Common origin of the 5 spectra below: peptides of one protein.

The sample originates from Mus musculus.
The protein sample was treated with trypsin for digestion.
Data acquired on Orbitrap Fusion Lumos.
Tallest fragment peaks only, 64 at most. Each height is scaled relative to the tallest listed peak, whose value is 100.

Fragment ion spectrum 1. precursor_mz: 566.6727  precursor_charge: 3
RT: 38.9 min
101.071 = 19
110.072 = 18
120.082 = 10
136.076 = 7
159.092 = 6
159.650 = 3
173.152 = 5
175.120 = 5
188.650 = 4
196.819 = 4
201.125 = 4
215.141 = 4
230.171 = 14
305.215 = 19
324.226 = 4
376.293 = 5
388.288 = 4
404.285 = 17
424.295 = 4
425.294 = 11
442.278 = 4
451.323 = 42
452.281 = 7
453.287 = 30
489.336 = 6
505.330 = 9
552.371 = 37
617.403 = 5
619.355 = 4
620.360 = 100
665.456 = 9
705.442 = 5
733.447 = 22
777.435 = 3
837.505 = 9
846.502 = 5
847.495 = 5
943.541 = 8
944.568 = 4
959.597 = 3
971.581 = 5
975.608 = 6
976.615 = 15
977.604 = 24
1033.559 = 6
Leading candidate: (+304.21)-VTDLQGDLTK(+304.21) 0.99
Annotation: 101.071 is immonium Q, 215.141 is int LT, 305.215 is whole tag, 324.226 is y3-H2O^2, 376.293 is a1, 404.285 is b1, 451.323 is y1, 505.330 is b2, 552.371 is y2, 620.360 is b3, 665.456 is y3, 733.447 is b4, 837.505 is y5, 1033.559 is b7

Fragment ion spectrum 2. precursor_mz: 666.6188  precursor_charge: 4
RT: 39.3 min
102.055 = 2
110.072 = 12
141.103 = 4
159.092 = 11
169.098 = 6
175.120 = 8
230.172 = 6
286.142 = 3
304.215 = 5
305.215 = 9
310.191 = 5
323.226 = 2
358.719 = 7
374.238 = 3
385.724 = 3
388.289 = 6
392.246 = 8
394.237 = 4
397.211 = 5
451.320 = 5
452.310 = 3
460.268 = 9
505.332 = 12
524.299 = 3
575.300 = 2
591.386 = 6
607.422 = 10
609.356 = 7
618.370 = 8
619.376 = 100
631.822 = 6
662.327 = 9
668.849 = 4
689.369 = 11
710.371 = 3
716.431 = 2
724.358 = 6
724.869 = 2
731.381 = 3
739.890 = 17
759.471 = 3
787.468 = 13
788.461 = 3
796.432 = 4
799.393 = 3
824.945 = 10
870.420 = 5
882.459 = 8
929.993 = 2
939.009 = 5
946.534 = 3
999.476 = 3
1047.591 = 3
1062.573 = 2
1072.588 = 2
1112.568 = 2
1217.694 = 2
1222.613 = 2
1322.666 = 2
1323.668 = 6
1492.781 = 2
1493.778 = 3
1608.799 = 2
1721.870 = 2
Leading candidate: (+304.21)-SLNPALDGLTC(+57.02)GLTSHDK(+304.21)R 0.99
Annotation: 110.072 is immonium H, 141.103 is int PA-CO, 169.098 is int PA, 175.120 is y1, 286.142 is int LDG, 304.215 is y2^2, 305.215 is whole tag, 392.246 is b1, 397.211 is int PALD, 505.332 is b2, 524.299 is y6^2, 591.386 is a3, 607.422 is y2, 609.356 is y8^2, 619.376 is b3, 689.369 is y9^2, 716.431 is b4, 731.381 is y10-NH3^2, 739.890 is y10^2, 759.471 is a5, 787.468 is b5, 796.432 is y11^2, 824.945 is y12^2, 882.459 is y13^2, 929.993 is y14-H2O^2, 939.009 is y14^2, 946.534 is y5, 1047.591 is y6, 1072.588 is b8, 1217.694 is y8

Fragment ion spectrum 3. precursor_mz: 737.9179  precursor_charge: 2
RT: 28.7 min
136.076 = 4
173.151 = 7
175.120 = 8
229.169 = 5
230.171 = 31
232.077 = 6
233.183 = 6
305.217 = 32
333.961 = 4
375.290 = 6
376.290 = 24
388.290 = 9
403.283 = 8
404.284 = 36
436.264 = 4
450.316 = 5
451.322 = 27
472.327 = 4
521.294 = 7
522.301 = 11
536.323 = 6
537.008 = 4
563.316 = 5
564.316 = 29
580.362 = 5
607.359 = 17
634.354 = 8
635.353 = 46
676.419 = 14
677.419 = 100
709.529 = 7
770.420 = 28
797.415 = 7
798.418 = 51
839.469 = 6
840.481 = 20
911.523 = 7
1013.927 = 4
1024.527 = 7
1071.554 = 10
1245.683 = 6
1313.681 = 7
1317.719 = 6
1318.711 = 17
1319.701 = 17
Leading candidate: (+304.21)-VC(+57.02)AYPEK(+304.21) 0.99
Annotation: 136.076 is immonium Y, 232.077 is int C(+57.02)A, 305.217 is whole tag, 376.290 is a1, 404.284 is b1, 451.322 is y1, 536.323 is a2, 564.316 is b2, 580.362 is y2, 607.359 is a3, 635.353 is b3, 677.419 is y3, 770.420 is a4, 798.418 is b4, 840.481 is y4, 911.523 is y5, 1071.554 is y6

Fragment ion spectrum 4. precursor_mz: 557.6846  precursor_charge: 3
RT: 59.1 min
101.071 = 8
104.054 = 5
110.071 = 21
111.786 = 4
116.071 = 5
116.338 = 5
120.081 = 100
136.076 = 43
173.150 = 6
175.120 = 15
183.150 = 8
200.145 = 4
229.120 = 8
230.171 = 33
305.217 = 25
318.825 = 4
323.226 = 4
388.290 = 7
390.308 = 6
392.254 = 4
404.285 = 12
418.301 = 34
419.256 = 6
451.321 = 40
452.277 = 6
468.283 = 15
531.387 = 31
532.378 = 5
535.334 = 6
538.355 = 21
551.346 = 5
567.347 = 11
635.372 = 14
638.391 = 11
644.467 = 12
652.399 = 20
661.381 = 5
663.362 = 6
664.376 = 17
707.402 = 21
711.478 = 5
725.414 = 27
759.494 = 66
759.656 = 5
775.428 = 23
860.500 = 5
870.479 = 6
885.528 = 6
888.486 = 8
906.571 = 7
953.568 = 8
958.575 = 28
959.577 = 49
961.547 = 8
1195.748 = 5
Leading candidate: (+304.21)-LILDFLNSK(+304.21) 0.99
Annotation: 120.081 is immonium F, 229.120 is int LD, 305.217 is whole tag, 390.308 is a1, 418.301 is b1, 451.321 is y1, 531.387 is b2, 538.355 is y2, 635.372 is y3-NH3, 644.467 is b3, 652.399 is y3, 759.494 is b4, 906.571 is b5

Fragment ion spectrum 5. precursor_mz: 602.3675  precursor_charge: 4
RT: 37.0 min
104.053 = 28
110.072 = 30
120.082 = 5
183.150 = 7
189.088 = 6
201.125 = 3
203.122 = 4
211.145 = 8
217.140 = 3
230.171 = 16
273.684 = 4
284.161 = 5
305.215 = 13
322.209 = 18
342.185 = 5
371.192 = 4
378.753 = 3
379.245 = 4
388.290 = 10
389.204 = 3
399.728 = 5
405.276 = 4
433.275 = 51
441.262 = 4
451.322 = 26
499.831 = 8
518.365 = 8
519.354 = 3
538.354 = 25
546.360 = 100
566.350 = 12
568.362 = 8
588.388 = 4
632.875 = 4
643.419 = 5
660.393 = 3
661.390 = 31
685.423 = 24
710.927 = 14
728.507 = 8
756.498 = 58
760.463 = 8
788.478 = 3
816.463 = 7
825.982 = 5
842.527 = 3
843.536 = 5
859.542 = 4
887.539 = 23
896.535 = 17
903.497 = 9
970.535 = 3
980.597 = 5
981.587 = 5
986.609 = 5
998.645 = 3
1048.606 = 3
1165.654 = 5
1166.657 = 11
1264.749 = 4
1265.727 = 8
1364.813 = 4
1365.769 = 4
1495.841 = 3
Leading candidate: (+304.21)-QLPLMVVGEHK(+304.21)DK(+304.21) 0.99
Annotation: 104.053 is immonium M, 110.072 is immonium H, 183.150 is int LP-CO, 211.145 is int LP, 305.215 is whole tag, 342.185 is int PLM, 379.245 is y4^3, 405.276 is a1, 433.275 is b1, 441.262 is y6^3, 451.322 is y1, 499.831 is y3^2, 518.365 is a2, 546.360 is b2, 566.350 is y2, 568.362 is y4^2, 643.419 is b3, 661.390 is y6^2, 710.927 is y7^2, 728.507 is a4, 756.498 is b4, 760.463 is y8^2, 825.982 is y9^2, 859.542 is a5, 887.539 is b5, 986.609 is b6, 998.645 is y3, 1264.749 is y5

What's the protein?
WD repeat-containing protein 47 (Wdr47, Q8CGF6).

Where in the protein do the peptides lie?
LILDFLNSK (17-25), SLNPALDGLTCGLTSHDKR (312-330), VCAYPEK (633-639), VTDLQGDLTK (869-878), QLPLMVVGEHKDK (879-891).

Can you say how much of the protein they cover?
58 of 920 residues (6%).